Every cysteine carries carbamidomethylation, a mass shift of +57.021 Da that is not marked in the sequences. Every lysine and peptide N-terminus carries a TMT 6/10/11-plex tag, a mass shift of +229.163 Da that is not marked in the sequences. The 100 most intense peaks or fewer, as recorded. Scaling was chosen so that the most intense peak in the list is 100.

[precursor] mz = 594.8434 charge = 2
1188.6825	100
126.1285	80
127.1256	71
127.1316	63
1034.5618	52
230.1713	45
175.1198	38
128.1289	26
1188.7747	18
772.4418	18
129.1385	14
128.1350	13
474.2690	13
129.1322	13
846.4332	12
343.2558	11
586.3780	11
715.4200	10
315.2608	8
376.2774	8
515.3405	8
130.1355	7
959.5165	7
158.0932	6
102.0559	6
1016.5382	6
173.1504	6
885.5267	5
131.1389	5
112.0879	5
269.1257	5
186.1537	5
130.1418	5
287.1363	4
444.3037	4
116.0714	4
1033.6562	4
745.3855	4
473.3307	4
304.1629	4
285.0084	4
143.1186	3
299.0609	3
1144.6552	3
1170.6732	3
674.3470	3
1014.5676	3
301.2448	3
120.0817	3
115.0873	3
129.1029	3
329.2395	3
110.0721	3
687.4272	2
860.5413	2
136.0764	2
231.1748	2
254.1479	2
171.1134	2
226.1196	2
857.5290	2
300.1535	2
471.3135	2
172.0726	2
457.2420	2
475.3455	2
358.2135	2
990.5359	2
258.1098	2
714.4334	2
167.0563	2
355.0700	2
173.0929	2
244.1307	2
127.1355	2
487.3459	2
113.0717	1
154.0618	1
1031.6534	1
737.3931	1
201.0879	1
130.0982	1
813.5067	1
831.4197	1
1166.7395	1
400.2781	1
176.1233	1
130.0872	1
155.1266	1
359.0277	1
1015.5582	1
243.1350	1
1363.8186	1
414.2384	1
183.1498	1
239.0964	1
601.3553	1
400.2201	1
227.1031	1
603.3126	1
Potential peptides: {"LTAAEGLER": 0.99}
Modifications: only the fixed ones
Molecular formula: C48[13C]4H90N13[15N]O17
Intensity explained: 76%
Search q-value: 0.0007
Precursor neutral mass: 1187.672 Da
Fragment assignments: 1188.6825: precursor, 126.1285: reporter ion, 127.1256: reporter ion, 127.1316: reporter ion, 230.1713: whole tag, 175.1198: y1, 128.1289: reporter ion, 772.4418: b6, 129.1385: reporter ion, 128.1350: reporter ion, 474.2690: y4, 129.1322: reporter ion, 846.4332: y8, 343.2558: b1, 586.3780: b4, 715.4200: b5, 315.2608: a1, 515.3405: b3, 130.1355: reporter ion, 158.0932: y1-NH3, 102.0559: Imm-E, 885.5267: b7, 131.1389: reporter ion, 112.0879: Imm-R-NH3, 130.1418: reporter ion, 287.1363: y2-NH3, 444.3037: b2, 745.3855: y7, 304.1629: y2, 674.3470: y6, 1014.5676: b8, 687.4272: a5, 231.1748: whole tag M+1, 226.1196: int(TAA-H2O), 857.5290: a7, 300.1535: int(EGL), 457.2420: y4-NH3, 258.1098: int(AEG), 244.1307: int(TAA), 127.1355: reporter ion, 487.3459: a3, 176.1233: y1 M+1, 400.2201: y3-NH3, 603.3126: y5

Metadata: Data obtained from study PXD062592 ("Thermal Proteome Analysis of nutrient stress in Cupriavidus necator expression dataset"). In terms of species, the sample is from Cupriavidus necator H16. The digestion used trypsin. The experiment used Q Exactive as its mass spectrometer. Fragments with a clear isotope pattern were recalculated as singly charged ions.